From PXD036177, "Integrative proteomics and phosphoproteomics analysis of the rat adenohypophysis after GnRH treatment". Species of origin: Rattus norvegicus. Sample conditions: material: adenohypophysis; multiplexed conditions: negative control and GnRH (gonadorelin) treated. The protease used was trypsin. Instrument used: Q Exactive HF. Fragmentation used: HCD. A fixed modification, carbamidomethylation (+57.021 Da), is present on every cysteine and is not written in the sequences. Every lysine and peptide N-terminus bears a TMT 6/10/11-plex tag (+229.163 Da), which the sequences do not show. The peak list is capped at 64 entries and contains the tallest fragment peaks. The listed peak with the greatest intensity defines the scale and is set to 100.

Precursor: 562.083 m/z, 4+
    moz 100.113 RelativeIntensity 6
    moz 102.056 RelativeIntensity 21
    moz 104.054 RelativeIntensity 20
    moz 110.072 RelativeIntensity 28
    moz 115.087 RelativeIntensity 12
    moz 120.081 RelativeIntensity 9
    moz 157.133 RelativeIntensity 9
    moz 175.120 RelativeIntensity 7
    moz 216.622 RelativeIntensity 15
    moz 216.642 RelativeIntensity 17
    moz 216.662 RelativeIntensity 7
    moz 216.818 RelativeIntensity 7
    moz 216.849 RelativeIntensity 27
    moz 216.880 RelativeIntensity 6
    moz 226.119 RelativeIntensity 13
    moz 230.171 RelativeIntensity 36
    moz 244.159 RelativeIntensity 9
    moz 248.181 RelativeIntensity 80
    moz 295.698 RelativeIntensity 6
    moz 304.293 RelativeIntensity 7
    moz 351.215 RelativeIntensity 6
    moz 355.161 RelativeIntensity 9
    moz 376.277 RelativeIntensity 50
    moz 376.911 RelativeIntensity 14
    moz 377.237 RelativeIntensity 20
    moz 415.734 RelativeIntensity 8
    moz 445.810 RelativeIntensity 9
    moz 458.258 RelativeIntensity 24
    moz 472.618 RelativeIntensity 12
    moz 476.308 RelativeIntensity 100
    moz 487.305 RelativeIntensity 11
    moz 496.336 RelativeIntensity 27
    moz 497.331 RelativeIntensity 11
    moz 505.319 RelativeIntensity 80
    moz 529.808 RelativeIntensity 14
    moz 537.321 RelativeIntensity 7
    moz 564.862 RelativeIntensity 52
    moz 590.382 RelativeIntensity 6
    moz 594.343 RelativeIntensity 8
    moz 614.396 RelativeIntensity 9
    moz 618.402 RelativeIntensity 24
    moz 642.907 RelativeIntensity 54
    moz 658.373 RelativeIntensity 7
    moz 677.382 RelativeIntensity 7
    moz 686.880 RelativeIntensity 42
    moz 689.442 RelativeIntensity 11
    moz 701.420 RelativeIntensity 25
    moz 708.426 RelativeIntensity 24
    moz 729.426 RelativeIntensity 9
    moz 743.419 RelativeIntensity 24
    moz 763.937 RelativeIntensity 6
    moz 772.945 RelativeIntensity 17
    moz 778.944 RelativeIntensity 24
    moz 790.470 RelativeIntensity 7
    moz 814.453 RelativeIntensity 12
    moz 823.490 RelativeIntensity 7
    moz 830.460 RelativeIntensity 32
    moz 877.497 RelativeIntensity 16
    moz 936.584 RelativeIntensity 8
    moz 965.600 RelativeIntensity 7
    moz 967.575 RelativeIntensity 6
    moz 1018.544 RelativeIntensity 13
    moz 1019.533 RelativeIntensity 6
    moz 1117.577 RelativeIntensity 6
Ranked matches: {"LLETHIHNQGLAAIEK": 0.99}
PTMs: only the fixed ones | Calculated monoisotopic mass: 2244.2996 Da | Matched intensity: 36% | Cleavages seen: 11 of 15 | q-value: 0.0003 | Order not fixed by the main ion series: L1-H5
Labelled peaks:
505.319 → y2
376.277 → y1
686.880 → b10(2+)
230.171 → tag ion
110.072 → immonium H
778.944 → b12(2+)
618.402 → y3
743.419 → b11(2+)
458.258 → b10(3+)
102.056 → immonium E
814.453 → b13(2+)
689.442 → y4
487.305 → y2-H2O
244.159 → y2-H2O(2+)
594.343 → b8(2+)
936.584 → b6
658.373 → b9(2+)
537.321 → b7(2+)
823.490 → b5